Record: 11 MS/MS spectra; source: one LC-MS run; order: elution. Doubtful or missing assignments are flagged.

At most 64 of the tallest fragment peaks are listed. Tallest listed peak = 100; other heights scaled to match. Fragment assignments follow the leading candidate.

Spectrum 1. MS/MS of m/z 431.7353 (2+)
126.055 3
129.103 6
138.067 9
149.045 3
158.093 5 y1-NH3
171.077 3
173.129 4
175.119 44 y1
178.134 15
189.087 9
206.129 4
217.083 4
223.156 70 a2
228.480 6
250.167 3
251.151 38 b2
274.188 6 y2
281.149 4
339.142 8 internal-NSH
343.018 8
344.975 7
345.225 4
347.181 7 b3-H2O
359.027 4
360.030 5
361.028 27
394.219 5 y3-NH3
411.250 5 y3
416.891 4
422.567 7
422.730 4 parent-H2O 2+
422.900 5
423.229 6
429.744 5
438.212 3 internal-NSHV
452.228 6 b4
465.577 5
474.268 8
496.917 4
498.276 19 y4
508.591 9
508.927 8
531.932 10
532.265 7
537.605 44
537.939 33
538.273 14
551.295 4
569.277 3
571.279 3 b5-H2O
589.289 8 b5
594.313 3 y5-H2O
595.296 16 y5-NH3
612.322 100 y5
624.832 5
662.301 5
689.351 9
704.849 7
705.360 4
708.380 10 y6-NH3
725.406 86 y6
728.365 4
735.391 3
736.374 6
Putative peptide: HLNSHVR (near certain)
Formula: C36H59N15O10 | Precursor mass error: -1.0 ppm | Share of listed intensity explained: 56% | Precursor neutral mass: 861.456 Da

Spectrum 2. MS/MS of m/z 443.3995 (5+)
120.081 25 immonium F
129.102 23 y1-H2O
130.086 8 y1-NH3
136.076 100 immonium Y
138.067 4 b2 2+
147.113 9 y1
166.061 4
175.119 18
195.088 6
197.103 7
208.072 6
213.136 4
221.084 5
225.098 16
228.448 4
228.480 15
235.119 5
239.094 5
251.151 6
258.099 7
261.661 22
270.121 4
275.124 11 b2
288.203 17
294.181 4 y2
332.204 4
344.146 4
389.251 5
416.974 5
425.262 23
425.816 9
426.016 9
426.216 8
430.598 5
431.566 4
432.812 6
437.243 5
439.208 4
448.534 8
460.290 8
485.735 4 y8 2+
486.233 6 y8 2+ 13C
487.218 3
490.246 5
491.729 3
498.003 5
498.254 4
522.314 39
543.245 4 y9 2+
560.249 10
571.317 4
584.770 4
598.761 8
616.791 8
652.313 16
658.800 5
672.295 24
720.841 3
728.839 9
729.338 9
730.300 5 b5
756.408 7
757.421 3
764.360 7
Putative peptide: HHEYYLHM[Oxidation]DGRGNYEFK as its M+1 isotope (toss-up)
Precursor neutral mass: 2211.961 Da (M+1 peak)

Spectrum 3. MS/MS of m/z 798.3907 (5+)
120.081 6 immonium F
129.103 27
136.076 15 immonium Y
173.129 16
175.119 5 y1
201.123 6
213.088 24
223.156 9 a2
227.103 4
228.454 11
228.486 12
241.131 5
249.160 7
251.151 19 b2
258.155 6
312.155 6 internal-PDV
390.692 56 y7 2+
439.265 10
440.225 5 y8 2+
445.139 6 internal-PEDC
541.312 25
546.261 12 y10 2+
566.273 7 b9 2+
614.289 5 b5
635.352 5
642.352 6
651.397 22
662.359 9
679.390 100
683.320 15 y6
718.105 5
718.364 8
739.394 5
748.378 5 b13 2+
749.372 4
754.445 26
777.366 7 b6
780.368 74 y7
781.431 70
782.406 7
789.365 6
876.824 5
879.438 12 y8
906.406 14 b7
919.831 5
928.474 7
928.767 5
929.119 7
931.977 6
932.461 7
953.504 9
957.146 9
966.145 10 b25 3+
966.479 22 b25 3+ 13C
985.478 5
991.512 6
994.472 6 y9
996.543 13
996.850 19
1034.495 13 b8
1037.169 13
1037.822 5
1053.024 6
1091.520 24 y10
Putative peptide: HLESFYEKPPPGLIKEDETKPEDCIPDVPGNEHAR as its M+1 isotope (very likely)
Formula: C176H268N46O58S | Share of listed intensity explained: 39% | Precursor neutral mass: 3986.917 Da (M+1 peak)

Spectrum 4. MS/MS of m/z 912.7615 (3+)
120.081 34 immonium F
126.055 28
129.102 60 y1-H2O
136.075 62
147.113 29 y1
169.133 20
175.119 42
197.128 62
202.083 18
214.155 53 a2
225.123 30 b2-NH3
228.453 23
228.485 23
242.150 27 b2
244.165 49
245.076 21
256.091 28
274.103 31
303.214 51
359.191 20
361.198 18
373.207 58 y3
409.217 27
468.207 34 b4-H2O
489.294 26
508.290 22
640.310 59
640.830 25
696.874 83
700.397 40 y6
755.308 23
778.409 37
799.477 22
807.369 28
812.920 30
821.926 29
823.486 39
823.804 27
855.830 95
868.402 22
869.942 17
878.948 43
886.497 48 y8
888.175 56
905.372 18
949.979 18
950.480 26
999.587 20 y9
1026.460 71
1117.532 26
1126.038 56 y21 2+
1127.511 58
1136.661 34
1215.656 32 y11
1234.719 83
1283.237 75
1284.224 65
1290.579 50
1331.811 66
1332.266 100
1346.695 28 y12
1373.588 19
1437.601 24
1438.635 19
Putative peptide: QLEDPN[Deamidated]GSFSNAEMSELSVAQKPEK (likely) or QLEDPNGSFSN[Deamidated]AEMSELSVAQKPEK (long shot)
The site of the modification is ambiguous.
Precursor neutral mass: 2735.263 Da

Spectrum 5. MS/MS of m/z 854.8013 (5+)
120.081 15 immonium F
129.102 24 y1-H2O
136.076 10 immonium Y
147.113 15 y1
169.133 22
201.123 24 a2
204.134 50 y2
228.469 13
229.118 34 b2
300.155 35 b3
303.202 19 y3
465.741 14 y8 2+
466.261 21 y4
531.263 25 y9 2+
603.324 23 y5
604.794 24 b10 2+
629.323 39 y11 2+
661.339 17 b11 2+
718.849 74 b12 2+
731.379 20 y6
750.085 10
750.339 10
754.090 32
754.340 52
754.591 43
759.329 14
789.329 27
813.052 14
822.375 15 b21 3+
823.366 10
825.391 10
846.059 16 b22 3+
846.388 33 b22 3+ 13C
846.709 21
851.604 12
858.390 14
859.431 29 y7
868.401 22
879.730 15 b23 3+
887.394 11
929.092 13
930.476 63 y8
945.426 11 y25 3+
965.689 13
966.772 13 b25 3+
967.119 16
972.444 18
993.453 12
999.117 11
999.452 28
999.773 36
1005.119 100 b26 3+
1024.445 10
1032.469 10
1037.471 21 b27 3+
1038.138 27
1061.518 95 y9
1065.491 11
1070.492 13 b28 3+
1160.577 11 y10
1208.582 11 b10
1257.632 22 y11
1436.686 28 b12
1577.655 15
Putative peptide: VEALHQNREMIDP[Oxidation]DKFCS[Dehydrated]LCHATFNDPVMAQQHYVGK (long shot) or VEALHQNREMIDPDKFCS[Dehydrated]LCH[Oxidation]ATFNDPVMAQQHYVGK (long shot)
The site of the modification is ambiguous.
Precursor neutral mass: 4268.970 Da

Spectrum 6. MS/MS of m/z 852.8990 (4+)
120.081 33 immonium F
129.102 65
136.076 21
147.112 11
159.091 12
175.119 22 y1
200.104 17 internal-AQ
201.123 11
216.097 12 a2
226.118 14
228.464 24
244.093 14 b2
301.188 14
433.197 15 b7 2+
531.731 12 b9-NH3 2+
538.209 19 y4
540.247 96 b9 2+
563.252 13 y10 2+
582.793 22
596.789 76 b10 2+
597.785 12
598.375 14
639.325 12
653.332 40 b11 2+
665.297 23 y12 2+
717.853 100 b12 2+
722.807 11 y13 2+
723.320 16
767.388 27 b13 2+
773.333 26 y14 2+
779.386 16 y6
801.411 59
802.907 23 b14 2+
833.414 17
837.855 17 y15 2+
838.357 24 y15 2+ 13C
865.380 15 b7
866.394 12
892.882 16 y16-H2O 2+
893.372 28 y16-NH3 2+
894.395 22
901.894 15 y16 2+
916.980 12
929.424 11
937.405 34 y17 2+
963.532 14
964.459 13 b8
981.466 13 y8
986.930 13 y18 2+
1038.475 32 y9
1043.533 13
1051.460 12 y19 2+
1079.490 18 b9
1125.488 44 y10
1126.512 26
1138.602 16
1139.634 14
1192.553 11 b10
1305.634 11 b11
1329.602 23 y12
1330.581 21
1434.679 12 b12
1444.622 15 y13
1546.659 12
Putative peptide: NENVDRHVDLLEVAQETDGFSGSDLKEMCR as its M+2 isotope (near certain)
Formula: C140H224N42O53S2 | Share of listed intensity explained: 66% | Precursor neutral mass: 3407.567 Da (M+2 peak)

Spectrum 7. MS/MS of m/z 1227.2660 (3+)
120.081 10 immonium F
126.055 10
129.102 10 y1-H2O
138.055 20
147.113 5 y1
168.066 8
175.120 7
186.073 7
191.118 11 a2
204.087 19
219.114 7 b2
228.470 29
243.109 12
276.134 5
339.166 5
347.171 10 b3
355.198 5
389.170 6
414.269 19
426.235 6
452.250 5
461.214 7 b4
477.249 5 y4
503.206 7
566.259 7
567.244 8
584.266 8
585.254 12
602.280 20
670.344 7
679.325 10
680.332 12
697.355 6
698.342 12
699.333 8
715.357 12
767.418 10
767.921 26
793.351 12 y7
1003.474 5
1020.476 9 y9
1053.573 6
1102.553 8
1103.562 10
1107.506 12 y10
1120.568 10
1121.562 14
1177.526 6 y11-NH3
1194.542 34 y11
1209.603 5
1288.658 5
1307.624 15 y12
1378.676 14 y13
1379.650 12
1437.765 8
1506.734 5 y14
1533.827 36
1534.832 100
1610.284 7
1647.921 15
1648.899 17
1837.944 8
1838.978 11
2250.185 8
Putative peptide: AFQNPSTVTLMKPSSFTTSFQAISSNINSDNCLK as its M+1 isotope (very likely)
Formula: C159H252N42O54S2 | Share of listed intensity explained: 22% | Precursor neutral mass: 3678.776 Da (M+1 peak)

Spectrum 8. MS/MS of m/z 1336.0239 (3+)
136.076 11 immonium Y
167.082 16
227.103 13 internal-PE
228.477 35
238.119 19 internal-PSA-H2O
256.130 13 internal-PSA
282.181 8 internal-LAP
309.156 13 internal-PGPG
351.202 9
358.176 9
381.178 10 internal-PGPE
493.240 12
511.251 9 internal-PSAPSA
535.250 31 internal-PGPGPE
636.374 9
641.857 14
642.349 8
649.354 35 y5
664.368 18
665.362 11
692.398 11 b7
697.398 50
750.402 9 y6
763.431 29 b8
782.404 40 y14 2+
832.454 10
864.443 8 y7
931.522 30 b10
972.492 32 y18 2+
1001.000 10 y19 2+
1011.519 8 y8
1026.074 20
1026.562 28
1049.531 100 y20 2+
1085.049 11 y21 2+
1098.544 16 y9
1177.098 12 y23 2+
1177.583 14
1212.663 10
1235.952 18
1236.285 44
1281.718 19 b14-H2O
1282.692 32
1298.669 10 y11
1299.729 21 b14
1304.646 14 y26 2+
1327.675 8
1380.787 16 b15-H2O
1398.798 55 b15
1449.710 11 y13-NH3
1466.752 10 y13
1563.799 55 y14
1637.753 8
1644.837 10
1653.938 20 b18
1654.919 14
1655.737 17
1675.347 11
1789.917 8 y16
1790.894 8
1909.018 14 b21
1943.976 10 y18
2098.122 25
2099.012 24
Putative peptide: VPPTPSLAPAPLASVPSAPSAPGPGPEPPASLSFNTPEYLK (very likely)
Formula: C185H285N43O56 | Precursor mass error: -6.9 ppm | Share of listed intensity explained: 60% | Precursor neutral mass: 4005.050 Da

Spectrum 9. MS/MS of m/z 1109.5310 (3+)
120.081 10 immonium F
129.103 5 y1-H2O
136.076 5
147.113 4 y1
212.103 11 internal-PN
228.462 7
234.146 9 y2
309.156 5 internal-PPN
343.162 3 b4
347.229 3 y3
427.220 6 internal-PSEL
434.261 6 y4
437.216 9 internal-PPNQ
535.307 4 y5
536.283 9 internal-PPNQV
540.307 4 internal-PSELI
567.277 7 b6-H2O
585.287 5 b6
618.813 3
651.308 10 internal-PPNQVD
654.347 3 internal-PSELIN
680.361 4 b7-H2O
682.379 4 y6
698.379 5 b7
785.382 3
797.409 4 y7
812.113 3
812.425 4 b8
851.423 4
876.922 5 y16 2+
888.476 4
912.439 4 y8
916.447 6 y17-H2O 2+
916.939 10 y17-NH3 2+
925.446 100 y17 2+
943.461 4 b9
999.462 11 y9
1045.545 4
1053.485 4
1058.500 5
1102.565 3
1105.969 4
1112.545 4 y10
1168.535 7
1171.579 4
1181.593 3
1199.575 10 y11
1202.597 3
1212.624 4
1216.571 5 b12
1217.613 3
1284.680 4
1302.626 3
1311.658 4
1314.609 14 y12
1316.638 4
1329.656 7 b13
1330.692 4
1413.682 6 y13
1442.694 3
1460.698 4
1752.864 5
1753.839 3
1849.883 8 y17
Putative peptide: SAPSELINMTGDLM[Oxidation]PPNQVDSLSDDFTSLSK as its M+1 isotope (very likely)
Formula: C140H225N35O54S2 | Share of listed intensity explained: 75% | Precursor neutral mass: 3325.571 Da (M+1 peak)

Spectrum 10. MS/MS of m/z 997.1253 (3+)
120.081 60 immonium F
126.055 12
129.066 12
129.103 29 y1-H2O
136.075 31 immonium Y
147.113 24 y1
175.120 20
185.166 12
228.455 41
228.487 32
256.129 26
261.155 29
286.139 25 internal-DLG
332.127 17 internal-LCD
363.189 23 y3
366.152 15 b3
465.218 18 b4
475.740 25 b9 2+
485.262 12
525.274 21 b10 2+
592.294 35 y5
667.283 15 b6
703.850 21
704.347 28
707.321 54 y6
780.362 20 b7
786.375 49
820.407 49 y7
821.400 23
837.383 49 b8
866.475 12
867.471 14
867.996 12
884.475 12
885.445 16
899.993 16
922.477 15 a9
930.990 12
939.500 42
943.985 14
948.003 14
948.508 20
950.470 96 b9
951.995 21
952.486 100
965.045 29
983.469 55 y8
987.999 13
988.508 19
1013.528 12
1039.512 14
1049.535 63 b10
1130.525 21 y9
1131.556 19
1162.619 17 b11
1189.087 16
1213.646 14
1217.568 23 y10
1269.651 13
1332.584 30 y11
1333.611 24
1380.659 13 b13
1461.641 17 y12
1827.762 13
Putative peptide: NNHVSDLGLVLCDFEDSFYLDTQSEK as its M+1 isotope (near certain)
Formula: C130H194N32O47S | Share of listed intensity explained: 52% | Precursor neutral mass: 2988.354 Da (M+1 peak)

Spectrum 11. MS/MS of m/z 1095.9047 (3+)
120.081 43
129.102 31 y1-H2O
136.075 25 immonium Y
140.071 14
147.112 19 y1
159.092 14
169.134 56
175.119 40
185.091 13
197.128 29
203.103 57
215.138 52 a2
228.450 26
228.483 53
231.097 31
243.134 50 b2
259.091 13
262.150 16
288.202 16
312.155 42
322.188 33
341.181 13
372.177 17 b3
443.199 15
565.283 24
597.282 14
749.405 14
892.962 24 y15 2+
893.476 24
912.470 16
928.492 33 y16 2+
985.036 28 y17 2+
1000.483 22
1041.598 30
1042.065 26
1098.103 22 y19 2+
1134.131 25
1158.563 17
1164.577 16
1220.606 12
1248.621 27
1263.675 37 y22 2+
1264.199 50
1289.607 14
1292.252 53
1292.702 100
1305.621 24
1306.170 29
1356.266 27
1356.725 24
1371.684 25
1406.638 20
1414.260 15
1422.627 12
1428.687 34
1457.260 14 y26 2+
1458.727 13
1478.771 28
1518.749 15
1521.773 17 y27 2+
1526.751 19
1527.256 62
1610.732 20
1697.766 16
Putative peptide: IEESDQGPYAIILAPTRELAQQIEEETIK as its M+1 isotope (very likely)
Formula: C144H234N36O51 | Share of listed intensity explained: 21% | Precursor neutral mass: 3284.692 Da (M+1 peak)

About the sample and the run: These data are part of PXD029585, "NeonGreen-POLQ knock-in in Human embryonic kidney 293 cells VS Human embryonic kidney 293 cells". The analysed material came from Homo sapiens. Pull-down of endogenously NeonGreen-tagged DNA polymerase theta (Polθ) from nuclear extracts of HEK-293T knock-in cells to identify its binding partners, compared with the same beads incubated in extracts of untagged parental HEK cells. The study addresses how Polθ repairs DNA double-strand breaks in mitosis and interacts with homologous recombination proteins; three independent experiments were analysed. Nuclear extracts (5 mg) immunoprecipitated with mNeonGreen-Trap magnetic agarose beads, on-bead trypsin/LysC digestion, C18 StageTip desalting; label-free nanoLC-MS/MS on Orbitrap Exploris 480. Conditions of this sample: strain: HEK-293T; material: nuclear extract; extract: mNeonGreen-Trap immunoprecipitation. The enzyme used for digestion was trypsin. Note that the data were acquired on Orbitrap Exploris 480 with HCD fragmentation.